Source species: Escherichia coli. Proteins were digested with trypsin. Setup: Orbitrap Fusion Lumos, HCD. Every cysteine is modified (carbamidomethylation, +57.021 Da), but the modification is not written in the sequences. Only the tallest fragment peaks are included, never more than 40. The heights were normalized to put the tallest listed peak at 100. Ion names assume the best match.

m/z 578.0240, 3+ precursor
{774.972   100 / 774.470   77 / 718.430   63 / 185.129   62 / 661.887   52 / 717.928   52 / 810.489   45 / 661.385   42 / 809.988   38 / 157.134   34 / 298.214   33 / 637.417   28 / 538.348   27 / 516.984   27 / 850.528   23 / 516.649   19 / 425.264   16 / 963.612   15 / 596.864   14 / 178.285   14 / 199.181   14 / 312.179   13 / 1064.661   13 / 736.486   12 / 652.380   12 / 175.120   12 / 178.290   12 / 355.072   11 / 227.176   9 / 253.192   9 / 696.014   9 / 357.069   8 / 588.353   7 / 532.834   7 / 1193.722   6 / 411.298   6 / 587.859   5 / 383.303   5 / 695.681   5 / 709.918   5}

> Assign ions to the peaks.
175.120,y1 +R
312.179,y2 +H
425.264,y3 +L
538.348,y4 +L
637.417,y5 +V
736.486,y6 +V
850.528,y7 +N
963.612,y8 +L
1064.661,y9 +T
532.834,y9++
596.864,y10++ +Q
661.385,y11++ +E
717.928,y12++ +L
774.470,y13++ +L
516.649,y13+++
809.988,y14++ +A
185.129,b2 +IA
298.214,b3 +L
411.298,b4 +L
587.859,y10-H2O++
588.353,y10-NH3++
652.380,y11-H2O++
157.134,a2
383.303,a4
199.181,internal LL-CO
227.176,internal LL
516.984,y13+++ M+1
661.887,y11++ M+1
718.430,y12++ M+1
774.972,y13++ M+1
810.489,y14++ M+1

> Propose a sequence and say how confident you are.
1. IALLEQTLNVVLLHR (confident)